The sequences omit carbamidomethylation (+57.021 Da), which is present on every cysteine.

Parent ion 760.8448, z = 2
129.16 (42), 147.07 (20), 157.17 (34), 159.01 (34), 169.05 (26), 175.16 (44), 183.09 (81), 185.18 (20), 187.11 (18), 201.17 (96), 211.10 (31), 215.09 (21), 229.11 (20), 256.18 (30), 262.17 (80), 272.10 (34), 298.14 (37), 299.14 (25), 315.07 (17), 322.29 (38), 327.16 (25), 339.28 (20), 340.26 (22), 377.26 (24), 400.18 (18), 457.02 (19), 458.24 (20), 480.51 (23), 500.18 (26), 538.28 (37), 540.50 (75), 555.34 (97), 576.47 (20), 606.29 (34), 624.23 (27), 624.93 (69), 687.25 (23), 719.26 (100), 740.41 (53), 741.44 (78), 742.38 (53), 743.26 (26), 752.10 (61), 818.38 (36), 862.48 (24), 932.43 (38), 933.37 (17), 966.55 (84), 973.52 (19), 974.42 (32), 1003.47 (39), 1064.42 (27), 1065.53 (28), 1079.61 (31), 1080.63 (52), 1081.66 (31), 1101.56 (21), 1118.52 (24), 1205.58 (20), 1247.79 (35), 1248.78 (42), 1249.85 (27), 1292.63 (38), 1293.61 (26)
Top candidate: EVSSDANVLNDDSR 0.99
Modifications: none
Formula: C59H97N19O28
Calculated mass: 1519.6750 Da
Backbone bonds with an ion: 11 of 13
Protein: Riboflavin biosynthesis protein RibD (ribD, I7FD80)
Measured neutral mass: 1519.675 Da
Residues whose order the peaks leave open: E1-V2, N10-D11
Fragment matches:
129.16 42 n/a
147.07 20 n/a
157.17 34 y(1)-H2O
159.01 34 n/a
169.05 26 n/a
175.16 44 y(1)
183.09 81 n/a
185.18 20 n/a
187.11 18 n/a
201.17 96 a(2)
211.10 31 b(2)-H2O
215.09 21 n/a
229.11 20 b(2)
256.18 30 n/a
262.17 80 y(2)
272.10 34 n/a
298.14 37 b(3)-H2O
299.14 25 n/a
315.07 17 n/a
322.29 38 n/a
327.16 25 n/a
339.28 20 n/a
340.26 22 n/a
377.26 24 y(3)
400.18 18 n/a
457.02 19 n/a
458.24 20 n/a
480.51 23 n/a
500.18 26 b(5)-H2O
538.28 37 n/a
540.50 75 n/a
555.34 97 n/a
576.47 20 n/a
606.29 34 y(5)
624.23 27 n/a
624.93 69 n/a
687.25 23 n/a
719.26 100 y(6)
740.41 53 n/a
741.44 78 n/a
742.38 53 n/a
743.26 26 n/a
752.10 61 p-H2O²⁺
818.38 36 y(7)
862.48 24 n/a
932.43 38 y(8)
933.37 17 y(8) 13C
966.55 84 n/a
973.52 19 n/a
974.42 32 n/a
1003.47 39 y(9)
1064.42 27 n/a
1065.53 28 n/a
1079.61 31 n/a
1080.63 52 n/a
1081.66 31 n/a
1101.56 21 y(10)-NH3
1118.52 24 y(10)
1205.58 20 y(11)
1247.79 35 n/a
1248.78 42 n/a
1249.85 27 n/a
1292.63 38 y(12)
1293.61 26 y(12) 13C

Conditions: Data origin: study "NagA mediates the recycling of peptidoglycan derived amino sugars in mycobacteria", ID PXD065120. Species: Mycolicibacterium smegmatis. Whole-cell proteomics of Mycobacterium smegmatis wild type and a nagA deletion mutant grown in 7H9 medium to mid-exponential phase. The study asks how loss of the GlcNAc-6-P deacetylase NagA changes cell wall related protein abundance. The sample: material: whole cells; medium: Middlebrook 7H9; time: mid-exponential phase (OD600 0.8); genotype: nagA deletion mutant. Enzyme used for proteolysis: trypsin. MS instrument: Orbitrap Fusion. Low-resolution MS/MS; allow 0.5 m/z on fragment masses.